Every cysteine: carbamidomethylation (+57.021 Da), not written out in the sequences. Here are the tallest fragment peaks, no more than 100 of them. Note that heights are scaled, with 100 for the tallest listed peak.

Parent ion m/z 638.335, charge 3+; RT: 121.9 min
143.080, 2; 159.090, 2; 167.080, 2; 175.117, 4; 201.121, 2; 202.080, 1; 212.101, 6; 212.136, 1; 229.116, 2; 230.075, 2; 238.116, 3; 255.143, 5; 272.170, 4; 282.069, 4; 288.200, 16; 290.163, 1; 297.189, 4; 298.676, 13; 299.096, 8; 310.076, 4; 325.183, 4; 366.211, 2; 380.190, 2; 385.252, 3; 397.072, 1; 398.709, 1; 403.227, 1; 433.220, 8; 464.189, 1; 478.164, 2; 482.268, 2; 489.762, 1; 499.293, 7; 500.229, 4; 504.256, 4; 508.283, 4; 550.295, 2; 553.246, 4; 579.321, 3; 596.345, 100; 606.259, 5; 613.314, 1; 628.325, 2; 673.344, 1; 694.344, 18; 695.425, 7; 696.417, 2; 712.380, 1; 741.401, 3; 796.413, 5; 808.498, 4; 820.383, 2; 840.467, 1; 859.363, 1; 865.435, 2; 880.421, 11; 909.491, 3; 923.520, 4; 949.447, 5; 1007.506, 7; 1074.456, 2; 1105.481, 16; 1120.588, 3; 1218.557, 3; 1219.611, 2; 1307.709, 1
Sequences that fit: {"AAS(ph)PAKPSSLDLVPNLPR": "high"}
Elemental formula: C81H138N23O28P | Calculated mass: 1911.9819 Da | Share of listed intensity explained: 65% | Cleavages seen: 12 of 17 | Species: Rattus norvegicus | Neutral mass: 1911.983 Da | Residues whose order the peaks leave open: P4-A5, P7-L10
Interpreted peaks: y5 596.345, b11 1105.481, y5 2+ 298.676, y4 499.293, b11-H3PO4 1007.506, b3-H3PO4 212.101, y2-NH3 255.143, b6 606.259, y2 272.170, y8 923.520, y7 808.498, b11-H3PO4 2+ 504.256, b6-H3PO4 508.283, b11 2+ 553.246, y1 175.117, int. PAK 297.189, int. PSSLD 500.229, b3 310.076, int. PNL 325.183, b12 1218.557, b12-H3PO4 1120.588, y5-NH3 579.321, y3 385.252, int. SL 201.121, int. LD 229.116, b5 478.164, b5-H3PO4 380.190, y4-NH3 482.268, b2 143.080, y5-NH3 2+ 290.163, int. PSSLDL 613.314, int. S(ph)PAK 464.189, y12 1307.709, b9-H2O 859.363

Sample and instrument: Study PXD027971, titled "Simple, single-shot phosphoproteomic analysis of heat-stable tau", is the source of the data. The study covers Macaca mulatta and Rattus norvegicus. Protease used: trypsin. Instrument used: Q Exactive.